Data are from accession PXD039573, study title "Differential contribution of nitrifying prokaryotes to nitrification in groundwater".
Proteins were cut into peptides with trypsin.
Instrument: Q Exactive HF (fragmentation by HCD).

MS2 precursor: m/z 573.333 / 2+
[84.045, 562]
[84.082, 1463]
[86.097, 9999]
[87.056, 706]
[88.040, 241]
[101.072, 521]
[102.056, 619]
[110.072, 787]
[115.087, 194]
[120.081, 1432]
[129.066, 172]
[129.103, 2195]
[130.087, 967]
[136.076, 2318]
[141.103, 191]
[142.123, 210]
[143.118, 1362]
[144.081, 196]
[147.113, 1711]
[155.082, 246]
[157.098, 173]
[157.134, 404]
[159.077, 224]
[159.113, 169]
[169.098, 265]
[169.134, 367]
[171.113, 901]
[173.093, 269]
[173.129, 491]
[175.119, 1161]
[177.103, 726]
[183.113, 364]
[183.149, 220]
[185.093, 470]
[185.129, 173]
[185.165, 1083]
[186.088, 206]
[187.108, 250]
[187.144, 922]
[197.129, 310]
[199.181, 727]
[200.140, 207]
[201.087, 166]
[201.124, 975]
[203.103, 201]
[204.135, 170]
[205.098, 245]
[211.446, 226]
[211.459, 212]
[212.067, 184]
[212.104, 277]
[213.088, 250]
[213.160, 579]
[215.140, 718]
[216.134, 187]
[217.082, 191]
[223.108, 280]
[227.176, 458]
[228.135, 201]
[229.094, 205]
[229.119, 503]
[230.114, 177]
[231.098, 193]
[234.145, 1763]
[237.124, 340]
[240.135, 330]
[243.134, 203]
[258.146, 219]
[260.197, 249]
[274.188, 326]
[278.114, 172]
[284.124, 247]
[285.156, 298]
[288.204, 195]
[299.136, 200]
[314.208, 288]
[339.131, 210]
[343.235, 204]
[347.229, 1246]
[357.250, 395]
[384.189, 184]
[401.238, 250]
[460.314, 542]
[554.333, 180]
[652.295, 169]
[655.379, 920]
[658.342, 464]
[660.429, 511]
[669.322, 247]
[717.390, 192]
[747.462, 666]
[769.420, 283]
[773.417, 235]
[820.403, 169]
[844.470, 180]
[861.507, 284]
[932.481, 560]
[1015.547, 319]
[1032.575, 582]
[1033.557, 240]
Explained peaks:
  147.113 y1
  234.145 y2
  347.229 y3
  460.314 y4
  660.429 y6
  747.462 y7
  861.507 y8
  1032.575 y10
  171.113 b2
  285.156 b3
  129.103 y1-H2O
  130.087 y1-NH3
  216.134 y2-H2O
  1015.547 y10-NH3
  669.322 b7-NH3
  143.118 a2
  314.208 int. SLI
  401.238 int. SSLI
  84.082 imm(K-NH3)
  86.097 imm(L/I)
  87.056 imm(N)
Best hit: LGNNSSLIISK
Estimated confidence: 99%
Formula: C49H88N14O17
Calculated mass: 1144.6452 Da
Share of listed intensity explained: 47%
Bond coverage: 9 of 10
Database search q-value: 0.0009